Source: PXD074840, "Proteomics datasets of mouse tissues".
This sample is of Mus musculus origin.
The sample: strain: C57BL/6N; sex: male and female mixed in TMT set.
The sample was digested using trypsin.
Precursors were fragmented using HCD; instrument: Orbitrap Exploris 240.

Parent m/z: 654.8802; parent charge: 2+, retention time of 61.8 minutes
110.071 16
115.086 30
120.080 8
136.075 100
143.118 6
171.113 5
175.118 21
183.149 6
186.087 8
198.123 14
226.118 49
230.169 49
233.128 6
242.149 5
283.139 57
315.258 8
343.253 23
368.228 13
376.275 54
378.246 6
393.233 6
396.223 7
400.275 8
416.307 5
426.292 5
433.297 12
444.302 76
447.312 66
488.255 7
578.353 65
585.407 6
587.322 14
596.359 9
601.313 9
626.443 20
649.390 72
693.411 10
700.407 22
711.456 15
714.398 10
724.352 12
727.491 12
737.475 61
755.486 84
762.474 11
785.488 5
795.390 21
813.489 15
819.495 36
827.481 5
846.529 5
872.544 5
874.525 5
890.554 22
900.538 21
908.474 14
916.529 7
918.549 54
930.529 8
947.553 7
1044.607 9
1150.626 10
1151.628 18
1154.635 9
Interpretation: (tmt)-YMAEALLLR
Estimated confidence: 0.90
Elemental formula: C57[13C]4H102N13[15N]O15S | Error: -1.2 ppm | Explained intensity: 17% | Bond coverage: 6 of 8 | Order not fixed by the main ion series: A3-E4
Interpreted peaks: Y immonium at 136.075 | y_1+ at 175.118 | intact tag at 230.169 | b_1+ at 393.233 | y_5+ at 585.407 | b_4+ at 724.352 | y_7+ at 785.488 | b_5+ at 795.390 | b_6+ at 908.474 | y_8+ at 916.529